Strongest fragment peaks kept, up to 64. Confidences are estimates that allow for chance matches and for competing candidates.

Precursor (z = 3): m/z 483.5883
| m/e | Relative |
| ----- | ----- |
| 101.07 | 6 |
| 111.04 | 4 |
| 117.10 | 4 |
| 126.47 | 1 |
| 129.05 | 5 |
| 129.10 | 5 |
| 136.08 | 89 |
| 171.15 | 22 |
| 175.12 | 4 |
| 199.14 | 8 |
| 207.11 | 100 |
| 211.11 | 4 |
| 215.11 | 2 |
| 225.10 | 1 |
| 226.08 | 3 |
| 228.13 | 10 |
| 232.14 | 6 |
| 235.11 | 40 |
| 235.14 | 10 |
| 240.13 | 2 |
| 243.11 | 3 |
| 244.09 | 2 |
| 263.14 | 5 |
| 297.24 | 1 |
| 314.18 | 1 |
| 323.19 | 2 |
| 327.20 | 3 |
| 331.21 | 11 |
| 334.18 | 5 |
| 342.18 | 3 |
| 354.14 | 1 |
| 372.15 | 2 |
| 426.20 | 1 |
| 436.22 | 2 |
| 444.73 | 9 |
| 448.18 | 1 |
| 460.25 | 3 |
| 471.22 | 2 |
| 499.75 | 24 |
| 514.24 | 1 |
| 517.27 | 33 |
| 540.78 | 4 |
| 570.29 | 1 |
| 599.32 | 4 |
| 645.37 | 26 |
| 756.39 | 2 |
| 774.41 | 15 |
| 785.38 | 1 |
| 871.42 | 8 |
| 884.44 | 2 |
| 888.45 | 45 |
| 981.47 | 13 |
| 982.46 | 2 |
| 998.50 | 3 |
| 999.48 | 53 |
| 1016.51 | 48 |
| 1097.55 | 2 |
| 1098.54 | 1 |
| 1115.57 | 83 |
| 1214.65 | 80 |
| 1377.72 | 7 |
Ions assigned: 175.12: y1 +R; 232.14: y2 +G; 331.21: y3 +V; 460.25: y4 +E; 517.27: y5 +G; 645.37: y6 +K; 323.19: y6 2+; 774.41: y7 +E; 888.45: y8 +N; 444.73: y8 2+; 1016.51: y9 +Q; 1115.57: y10 +V; 1214.65: y11 +V; 1377.72: y12 +Y; 235.11: b2 +AY; 334.18: b3 +V; 215.11: y2-NH3; 314.18: y3-NH3; 871.42: y8-NH3; 436.22: y8-NH3 2+; 998.50: y9-H2O; 999.48: y9-NH3; 499.75: y9-H2O 2+; 599.32: y11-NH3 2+; 207.11: a2; 171.15: VV-CO internal; 199.14: VV internal; 226.08: NE-H2O internal; 228.13: VQ internal; 235.14: YV-CO internal; 243.11: QN internal; 244.09: NE internal; 263.14: YV internal; 327.20: VVQ internal; 342.18: VQN internal; 354.14: QNE-H2O internal; 372.15: QNE internal; 471.22: VQNE internal; 101.07: imm Q; 136.08: imm Y
Sequence: AYVVQNEKGEVGR 0.99
Mods: none | Formula: C62H101N19O21 | Calculated monoisotopic mass: 1447.7419 Da | Mass error: +0.8 ppm | Bond coverage: 12 of 12 | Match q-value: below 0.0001 | Residues the ladder does not order: none

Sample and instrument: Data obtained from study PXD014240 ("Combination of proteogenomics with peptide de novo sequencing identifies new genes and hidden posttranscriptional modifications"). The sample comes from Sordaria macrospora. Sample details: strain: R19027 (wild type); genotype: wild type; genome: PRJNA391581; material: mycelium; time: 7 days; medium: BMM liquid medium; method: trypsin digestion, pH 8. Proteolysis: trypsin.